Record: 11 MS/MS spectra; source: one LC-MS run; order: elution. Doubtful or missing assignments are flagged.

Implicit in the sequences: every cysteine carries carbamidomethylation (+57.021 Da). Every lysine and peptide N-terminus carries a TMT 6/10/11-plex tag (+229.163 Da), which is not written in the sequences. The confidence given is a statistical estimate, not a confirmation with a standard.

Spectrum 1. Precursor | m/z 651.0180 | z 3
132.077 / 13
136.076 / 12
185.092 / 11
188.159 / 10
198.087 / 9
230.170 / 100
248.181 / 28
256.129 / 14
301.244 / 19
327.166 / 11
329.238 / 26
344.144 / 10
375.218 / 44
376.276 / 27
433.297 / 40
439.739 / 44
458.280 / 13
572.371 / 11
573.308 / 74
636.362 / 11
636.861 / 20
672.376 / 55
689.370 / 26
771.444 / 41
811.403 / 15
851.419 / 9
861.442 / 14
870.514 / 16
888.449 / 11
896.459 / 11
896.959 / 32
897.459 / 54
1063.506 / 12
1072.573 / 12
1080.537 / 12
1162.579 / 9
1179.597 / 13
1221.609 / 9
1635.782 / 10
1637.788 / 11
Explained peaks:
y1 376.276
y2 433.297
y4 2+ 375.218
y5 2+ 439.739
y7 1080.537
y8 1179.597
y10 2+ 689.370
y12 2+ 811.403
b1 329.238
b2 458.280
b3 573.308
b4 672.376
b5 771.444
b6 870.514
b8 1072.573
y3-NH3 572.371
y5-NH3 861.442
y7-NH3 1063.506
y8-NH3 1162.579
a1 301.244
EDV internal 344.144
tag ion 230.170
Likeliest peptide: VEDVVVSDECRGK at M+1
Confidence in the match: firm
Protein: Glucosamine 6-phosphate N-acetyltransferase (GNPNAT1, Q96EK6); Position in protein: 119-131; Observed mass: 1950.032 Da (M+1 peak)

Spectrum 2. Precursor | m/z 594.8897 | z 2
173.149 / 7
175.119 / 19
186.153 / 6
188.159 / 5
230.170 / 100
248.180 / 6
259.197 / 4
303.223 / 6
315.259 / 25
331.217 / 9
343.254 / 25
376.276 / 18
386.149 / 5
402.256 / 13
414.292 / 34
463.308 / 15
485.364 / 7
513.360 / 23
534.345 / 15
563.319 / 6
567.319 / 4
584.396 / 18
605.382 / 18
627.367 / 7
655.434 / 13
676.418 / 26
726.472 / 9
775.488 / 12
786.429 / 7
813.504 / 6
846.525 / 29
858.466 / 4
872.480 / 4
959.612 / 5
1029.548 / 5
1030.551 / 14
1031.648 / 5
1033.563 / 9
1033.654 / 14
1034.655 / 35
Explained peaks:
y1 376.276
y2 463.308
y3 534.345
y4 605.382
y5 676.418
y6 775.488
y7 846.525
b1 343.254
b2 414.292
b3 513.360
b4 584.396
b5 655.434
b6 726.472
b7 813.504
a1 315.259
a3 485.364
tag ion 230.170
Likeliest peptide: IAVAAASK
Confidence in the match: firm
Protein: Cellular retinoic acid-binding protein 2 (CRABP2, P29373); Position in protein: 32-39; Observed mass: 1187.765 Da

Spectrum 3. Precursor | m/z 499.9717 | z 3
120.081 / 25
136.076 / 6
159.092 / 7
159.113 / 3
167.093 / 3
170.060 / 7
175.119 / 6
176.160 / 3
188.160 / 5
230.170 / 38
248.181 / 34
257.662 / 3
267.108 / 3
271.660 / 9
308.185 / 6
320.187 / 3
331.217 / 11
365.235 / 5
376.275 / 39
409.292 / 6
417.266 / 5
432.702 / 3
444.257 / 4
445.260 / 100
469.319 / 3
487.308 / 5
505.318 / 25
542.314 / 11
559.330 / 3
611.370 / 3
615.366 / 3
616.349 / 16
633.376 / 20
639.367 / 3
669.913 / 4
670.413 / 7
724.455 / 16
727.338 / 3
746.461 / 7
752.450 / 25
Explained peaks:
y1 376.275
y2 505.318
y3 633.376
y4 746.461
b1 331.217
b2 445.260
b3 542.314
b4 639.367
b5 752.450
y2-H2O 487.308
y3-H2O 615.366
y3-NH3 616.349
y3-H2O 2+ 308.185
a2 417.266
a4 611.370
a5 724.455
tag ion 230.170
Likeliest peptide: TNPPLIQEK
Confidence in the match: firm
Protein: Eukaryotic translation initiation factor 4 gamma 2 (EIF4G2, P78344); Position in protein: 521-529; Observed mass: 1496.893 Da

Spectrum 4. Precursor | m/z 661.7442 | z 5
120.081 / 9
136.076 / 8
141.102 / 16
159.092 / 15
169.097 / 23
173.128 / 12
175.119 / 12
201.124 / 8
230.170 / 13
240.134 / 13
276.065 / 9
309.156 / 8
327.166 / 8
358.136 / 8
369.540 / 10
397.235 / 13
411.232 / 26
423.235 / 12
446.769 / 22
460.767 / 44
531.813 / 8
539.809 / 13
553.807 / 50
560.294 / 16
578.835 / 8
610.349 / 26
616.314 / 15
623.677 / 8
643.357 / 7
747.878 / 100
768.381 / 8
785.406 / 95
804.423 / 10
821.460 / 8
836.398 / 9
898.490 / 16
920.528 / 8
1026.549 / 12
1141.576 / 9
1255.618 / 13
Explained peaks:
y1 175.119
y3 423.235
y4 560.294
y6 785.406
y7 898.490
y8 1026.549
y9 1141.576
y10 1255.618
b5 821.460
b5 2+ 411.232
b6 920.528
b6 2+ 460.767
b7 2+ 553.807
b7 3+ 369.540
b8 2+ 610.349
b10 2+ 747.878
b11 2+ 804.423
y6-NH3 768.381
PA-CO internal 141.102
PA internal 169.097
SL-CO internal 173.128
SL internal 201.124
PAA internal 240.134
CD internal 276.065
PAAS internal 327.166
NDQ internal 358.136
imm F 120.081
imm W 159.092
tag ion 230.170
Likeliest peptide: NRPSHVWLCDLPAASLNDQLPQHTFR at M+3
Confidence in the match: firm
Protein: Geranylgeranyl transferase type-2 subunit alpha (RABGGTA, Q92696); Position in protein: 294-319; Observed mass: 3303.685 Da (M+3 peak)

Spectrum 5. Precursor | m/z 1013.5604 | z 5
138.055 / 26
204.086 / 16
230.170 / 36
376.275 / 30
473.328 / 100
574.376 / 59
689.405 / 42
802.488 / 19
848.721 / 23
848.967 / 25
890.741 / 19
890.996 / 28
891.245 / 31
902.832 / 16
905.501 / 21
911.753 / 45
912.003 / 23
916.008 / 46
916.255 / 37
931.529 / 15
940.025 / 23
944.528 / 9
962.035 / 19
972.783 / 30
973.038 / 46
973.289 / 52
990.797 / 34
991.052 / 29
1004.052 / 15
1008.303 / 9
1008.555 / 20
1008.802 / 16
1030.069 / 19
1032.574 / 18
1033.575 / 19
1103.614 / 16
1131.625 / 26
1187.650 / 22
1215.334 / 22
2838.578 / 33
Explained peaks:
y1 376.275
y2 473.328
y3 574.376
y4 689.405
y5 802.488
y6 931.529
y7 1032.574
y8 1103.614
tag ion 230.170
y7 iso1 1033.575
Likeliest peptide: TTLTGLRPGTEYGIGVSAVKEDKESNPATINAATELDTPK at M+2
Confidence in the match: tentative
Close rivals: TTLTGLRPGTEYGIGVSAVKEDKESN(+0.98)PATINAATELDTPK at M+1 - speculative; TTLTGLRPGTEYGIGVSAVKEDKESNPATIN(+0.98)AATELDTPK at M+1 - speculative
The 1 Da shift has two readings: isotope or deamidation.
Observed mass: 5062.766 Da (M+2 peak)

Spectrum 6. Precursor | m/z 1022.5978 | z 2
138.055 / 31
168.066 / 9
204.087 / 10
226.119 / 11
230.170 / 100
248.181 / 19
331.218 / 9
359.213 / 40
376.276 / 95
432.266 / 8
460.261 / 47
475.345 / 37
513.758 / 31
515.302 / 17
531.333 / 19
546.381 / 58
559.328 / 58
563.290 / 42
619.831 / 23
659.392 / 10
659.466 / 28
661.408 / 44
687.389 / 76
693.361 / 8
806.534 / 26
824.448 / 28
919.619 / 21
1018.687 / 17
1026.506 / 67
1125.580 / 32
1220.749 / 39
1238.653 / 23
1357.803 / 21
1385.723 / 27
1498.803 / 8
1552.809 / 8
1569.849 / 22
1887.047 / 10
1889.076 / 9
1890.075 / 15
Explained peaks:
y1 376.276
y2 475.345
y3 546.381
y4 659.466
y5 806.534
y6 919.619
y7 1018.687
y9 1220.749
y10 1357.803
b1 359.213
b2 460.261
b3 559.328
b4 687.389
b5 824.448
b7 1026.506
b7 2+ 513.758
b8 1125.580
b8 2+ 563.290
b9 1238.653
b9 2+ 619.831
b10 1385.723
b10 2+ 693.361
b11 1498.803
b12 1569.849
b12-NH3 1552.809
a1 331.218
a2 432.266
a3 531.333
a4 659.392
tag ion 230.170
Likeliest peptide: ETVQHSDVLFLAVK
Confidence in the match: firm
Protein: Pyrroline-5-carboxylate reductase 1, mitochondrial (PYCR1, P32322); Position in protein: 58-71; Observed mass: 2043.181 Da

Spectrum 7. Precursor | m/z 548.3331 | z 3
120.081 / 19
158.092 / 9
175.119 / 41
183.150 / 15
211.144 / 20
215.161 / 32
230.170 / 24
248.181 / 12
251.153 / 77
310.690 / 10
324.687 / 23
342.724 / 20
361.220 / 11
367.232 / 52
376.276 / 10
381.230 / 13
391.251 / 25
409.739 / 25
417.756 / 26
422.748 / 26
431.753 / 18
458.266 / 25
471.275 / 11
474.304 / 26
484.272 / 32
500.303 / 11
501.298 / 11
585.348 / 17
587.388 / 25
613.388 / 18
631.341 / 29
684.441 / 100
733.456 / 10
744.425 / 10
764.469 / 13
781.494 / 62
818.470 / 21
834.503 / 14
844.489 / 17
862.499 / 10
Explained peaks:
y1 175.119
y3 361.220
y4 474.304
y5 587.388
y6 684.441
y6 2+ 342.724
y7 781.494
y7 2+ 391.251
b2 501.298
b2 2+ 251.153
b3 2+ 324.687
b4 2+ 381.230
b5 862.499
b5 2+ 431.753
b8 2+ 585.348
y1-NH3 158.092
y7-NH3 764.469
b2-NH3 484.272
b3-NH3 631.341
b4-NH3 744.425
b5-H2O 844.489
b5-H2O 2+ 422.748
b6-H2O 2+ 471.275
a5 834.503
PL-CO internal 183.150
PL internal 211.144
imm F 120.081
tag ion 230.170
Likeliest peptide: RDFLTPPLLSVR
Confidence in the match: firm
Protein: AP-2 complex subunit alpha-1 (AP2A1, O95782); Position in protein: 832-843; Observed mass: 1641.977 Da

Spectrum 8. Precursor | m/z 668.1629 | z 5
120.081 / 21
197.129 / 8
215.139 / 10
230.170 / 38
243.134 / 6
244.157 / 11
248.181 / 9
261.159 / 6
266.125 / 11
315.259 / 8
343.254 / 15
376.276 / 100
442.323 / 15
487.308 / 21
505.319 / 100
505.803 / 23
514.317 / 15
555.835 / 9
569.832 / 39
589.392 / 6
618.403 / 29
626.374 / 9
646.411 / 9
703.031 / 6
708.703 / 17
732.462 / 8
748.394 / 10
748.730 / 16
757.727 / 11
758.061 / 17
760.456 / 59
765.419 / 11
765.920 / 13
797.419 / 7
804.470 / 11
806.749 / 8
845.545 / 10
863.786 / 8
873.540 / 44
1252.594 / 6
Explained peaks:
y1 376.276
y2 505.319
y3 618.403
y5 804.470
b1 343.254
b2 442.323
b3 589.392
b4 646.411
b5 760.456
b6 873.540
b7 2+ 505.803
b8 2+ 569.832
b9 2+ 626.374
b11 2+ 765.419
b15 3+ 708.703
b16 3+ 757.727
b17 3+ 806.749
y2-H2O 487.308
y2-H2O 2+ 244.157
a1 315.259
a5 732.462
a6 845.545
EL-CO internal 215.139
EL internal 243.134
FL internal 261.159
HQ internal 266.125
imm F 120.081
tag ion 230.170
b16 3+ iso1 758.061
b11 2+ iso1 765.920
Likeliest peptide: IVFGNIHQIYDWHRDFFLGELEK at M+2
Confidence in the match: firm
Protein: Triple functional domain protein (TRIO, O75962); Position in protein: 2014-2036; Observed mass: 3335.778 Da (M+2 peak)

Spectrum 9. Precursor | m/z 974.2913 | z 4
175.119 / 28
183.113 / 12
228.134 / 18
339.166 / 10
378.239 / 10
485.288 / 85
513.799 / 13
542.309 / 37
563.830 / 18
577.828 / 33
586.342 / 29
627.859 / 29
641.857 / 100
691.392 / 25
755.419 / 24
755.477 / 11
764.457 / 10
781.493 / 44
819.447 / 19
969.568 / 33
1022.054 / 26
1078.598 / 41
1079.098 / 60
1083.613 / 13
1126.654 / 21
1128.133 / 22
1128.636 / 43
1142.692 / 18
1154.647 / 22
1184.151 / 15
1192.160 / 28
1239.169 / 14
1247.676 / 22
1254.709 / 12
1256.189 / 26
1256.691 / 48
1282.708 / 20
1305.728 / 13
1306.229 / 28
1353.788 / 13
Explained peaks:
y1 175.119
y7 781.493
y10 1142.692
y17 2+ 1022.054
y18 2+ 1078.598
y19 2+ 1128.133
y20 2+ 1192.160
y21 2+ 1256.189
y22 2+ 1305.728
b5 755.477
b5 2+ 378.239
b7 969.568
b7 2+ 485.288
b8 2+ 513.799
b9 1083.613
b9 2+ 542.309
b10 1154.647
b10 2+ 577.828
b11 1282.708
b11 2+ 641.857
b12 2+ 691.392
b13 2+ 755.419
b14 2+ 819.447
y21-NH3 2+ 1247.676
a10 1126.654
a11 1254.709
QV internal 228.134
y18 2+ iso1 1079.098
y19 2+ iso1 1128.636
y21 2+ iso1 1256.691
y22 2+ iso1 1306.229
Likeliest peptide: RVAAQVDGGAQVQQVLNIECLRDFLTPPLLSVR at M+2
Confidence in the match: good
Protein: AP-2 complex subunit alpha-1 (AP2A1, O95782); Position in protein: 811-843; Observed mass: 3893.136 Da (M+2 peak)

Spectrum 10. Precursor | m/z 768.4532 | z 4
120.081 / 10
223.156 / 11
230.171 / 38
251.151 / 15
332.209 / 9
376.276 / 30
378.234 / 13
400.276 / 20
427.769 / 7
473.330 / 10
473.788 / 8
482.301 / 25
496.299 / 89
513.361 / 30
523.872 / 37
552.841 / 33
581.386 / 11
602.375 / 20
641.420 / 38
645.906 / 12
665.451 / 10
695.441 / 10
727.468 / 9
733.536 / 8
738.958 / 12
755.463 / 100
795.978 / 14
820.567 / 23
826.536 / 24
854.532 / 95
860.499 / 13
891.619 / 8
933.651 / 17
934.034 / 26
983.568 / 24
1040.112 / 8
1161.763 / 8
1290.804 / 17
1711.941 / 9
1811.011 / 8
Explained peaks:
y1 376.276
y2 733.536
y3 820.567
y4 933.651
y5 2+ 523.872
y6 1161.763
y6 2+ 581.386
y7 1290.804
y7 2+ 645.906
y8 2+ 695.441
y9 2+ 738.958
y10 2+ 795.978
y11 2+ 860.499
y12 2+ 934.034
y13 2+ 983.568
y14 2+ 1040.112
b2 400.276
b3 513.361
b4 641.420
b5 755.463
b6 854.532
b7 2+ 496.299
b8 2+ 552.841
b9 2+ 602.375
a5 727.468
a6 826.536
HL-CO internal 223.156
HL internal 251.151
imm F 120.081
tag ion 230.171
Likeliest peptide: GLLQNVHLVFENSVEDILSKK at M+1
Confidence in the match: firm
Protein: Thrombospondin-2 (THBS2, P35442); Position in protein: 204-224; Observed mass: 3069.784 Da (M+1 peak)

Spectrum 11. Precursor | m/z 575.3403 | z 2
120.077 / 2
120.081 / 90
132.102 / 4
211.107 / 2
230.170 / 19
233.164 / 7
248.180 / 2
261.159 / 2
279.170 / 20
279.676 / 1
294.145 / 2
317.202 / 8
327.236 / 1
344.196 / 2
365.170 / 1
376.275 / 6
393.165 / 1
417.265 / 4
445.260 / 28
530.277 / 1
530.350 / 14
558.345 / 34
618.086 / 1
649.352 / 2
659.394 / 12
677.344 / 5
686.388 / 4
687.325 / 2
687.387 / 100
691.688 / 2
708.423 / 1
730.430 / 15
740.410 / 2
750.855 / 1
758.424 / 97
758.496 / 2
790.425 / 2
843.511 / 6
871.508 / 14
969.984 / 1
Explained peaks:
y1 132.102
y2 279.170
b1 317.202
b2 445.260
b3 558.345
b4 687.387
b5 758.424
b6 871.508
y2-H2O 261.159
b5-H2O 740.410
a2 417.265
a3 530.350
a4 659.394
a5 730.430
a6 843.511
imm F 120.081
tag ion 230.170
Likeliest peptide: SQLEAIFL
Confidence in the match: firm
Protein: 5'-3' exonuclease PLD3 (PLD3, Q8IV08); Position in protein: 458-465; Observed mass: 1148.666 Da

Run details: This sample is of Homo sapiens origin. Sample details: material: lung tissue; clinical group: never-smoker lung adenocarcinoma without EGFR or ALK alteration; extract: tryptic peptides, high-pH reversed-phase fraction, global proteome; fraction: 22. Proteolysis: trypsin. Spectra were recorded on Q Exactive using HCD fragmentation.